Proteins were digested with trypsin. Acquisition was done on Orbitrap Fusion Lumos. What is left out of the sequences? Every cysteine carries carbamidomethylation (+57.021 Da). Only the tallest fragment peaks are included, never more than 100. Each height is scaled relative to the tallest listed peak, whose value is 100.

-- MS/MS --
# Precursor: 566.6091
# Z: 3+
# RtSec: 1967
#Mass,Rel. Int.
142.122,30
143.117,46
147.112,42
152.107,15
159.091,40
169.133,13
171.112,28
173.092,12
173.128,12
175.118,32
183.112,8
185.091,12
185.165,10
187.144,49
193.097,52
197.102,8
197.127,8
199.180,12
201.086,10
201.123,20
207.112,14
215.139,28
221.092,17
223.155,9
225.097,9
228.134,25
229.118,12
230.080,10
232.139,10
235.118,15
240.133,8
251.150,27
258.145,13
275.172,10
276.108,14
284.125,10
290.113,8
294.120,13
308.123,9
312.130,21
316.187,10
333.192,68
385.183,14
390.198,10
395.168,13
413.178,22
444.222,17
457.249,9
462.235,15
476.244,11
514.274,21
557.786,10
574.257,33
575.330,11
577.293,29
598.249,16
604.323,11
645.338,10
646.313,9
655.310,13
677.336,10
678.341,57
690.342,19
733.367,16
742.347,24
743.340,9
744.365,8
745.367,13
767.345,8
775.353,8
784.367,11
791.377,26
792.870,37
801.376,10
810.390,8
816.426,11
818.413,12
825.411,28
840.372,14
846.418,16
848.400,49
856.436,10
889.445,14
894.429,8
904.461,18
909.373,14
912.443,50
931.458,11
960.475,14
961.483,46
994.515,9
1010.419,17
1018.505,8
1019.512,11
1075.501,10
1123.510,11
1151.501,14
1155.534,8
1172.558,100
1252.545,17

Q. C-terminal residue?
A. Lysine (K)

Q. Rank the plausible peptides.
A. LTSSHPN[Deamidated]AAQDIEWK
Confidence in the match: very high

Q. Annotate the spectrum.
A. 147.11 -> y1; 333.19 -> y2; 462.24 -> y3; 575.33 -> y4; 690.34 -> y5; 818.41 -> y6; 889.45 -> y7; 960.48 -> y8; 1075.50 -> y9; 1172.56 -> y10; 655.31 -> y11^2; 742.35 -> y13^2; 792.87 -> y14^2; 215.14 -> b2; 1123.51 -> b11; 444.22 -> y3-H2O; 801.38 -> y6-NH3; 1155.53 -> y10-NH3; 646.31 -> y11-H2O^2; 784.37 -> y14-NH3^2; 197.13 -> b2-H2O; 791.38 -> b8-H2O; 767.35 -> b14-H2O^2; 187.14 -> a2; 284.13 -> int PN[Deamidated]A; 294.12 -> int SSH-H2O; 312.13 -> int SSH; 413.18 -> int TSSH; 598.25 -> int PN[Deamidated]AAQD; 159.09 -> W immonium

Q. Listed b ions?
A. b2 and b11.